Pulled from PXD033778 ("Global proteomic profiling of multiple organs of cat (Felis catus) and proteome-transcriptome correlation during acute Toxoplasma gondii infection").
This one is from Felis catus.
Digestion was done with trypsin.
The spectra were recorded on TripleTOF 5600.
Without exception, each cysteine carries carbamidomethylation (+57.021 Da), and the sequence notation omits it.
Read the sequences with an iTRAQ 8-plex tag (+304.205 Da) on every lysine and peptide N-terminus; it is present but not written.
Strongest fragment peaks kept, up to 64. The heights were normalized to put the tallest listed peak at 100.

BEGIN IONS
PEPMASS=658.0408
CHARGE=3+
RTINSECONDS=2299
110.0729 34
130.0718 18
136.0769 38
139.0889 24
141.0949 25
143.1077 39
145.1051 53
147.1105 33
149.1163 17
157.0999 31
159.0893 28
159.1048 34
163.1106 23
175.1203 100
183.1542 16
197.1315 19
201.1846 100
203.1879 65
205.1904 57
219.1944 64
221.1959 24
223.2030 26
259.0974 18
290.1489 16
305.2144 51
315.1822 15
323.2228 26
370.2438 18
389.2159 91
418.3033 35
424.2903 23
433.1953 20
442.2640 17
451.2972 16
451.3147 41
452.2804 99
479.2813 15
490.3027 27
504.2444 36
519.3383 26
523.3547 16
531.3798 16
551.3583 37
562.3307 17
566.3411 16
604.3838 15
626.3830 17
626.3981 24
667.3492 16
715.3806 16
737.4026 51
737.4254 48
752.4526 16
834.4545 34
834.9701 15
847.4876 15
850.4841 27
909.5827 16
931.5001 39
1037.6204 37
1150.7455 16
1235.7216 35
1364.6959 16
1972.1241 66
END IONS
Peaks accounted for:
175.12	y1
452.28	b1
389.22	y3
1972.12	precursor
305.21	tag ion
737.40	b4
551.36	b2
504.24	y4
1235.72	y7
159.09	W immonium
850.48	b5
424.29	a1
290.15	y2
667.35	y8-NH3++
523.35	a2
604.38	b3-H2O
Putative peptide: FVADLWKDVDR
Probability correct: 99%
Mods: only the fixed ones
Elemental formula: C77[13C]14H142N22[15N]2O24
Theoretical neutral mass: 1971.1039 Da
Mass error: -1.7 ppm
Intensity explained: 34%
Protein match: Myosin heavy chain 11 (MYH11, A0ABI7XLU1)
Location: 621-631
Precursor neutral mass: 1971.101 Da
Residues whose order the peaks leave open: A3-D4, W6-K7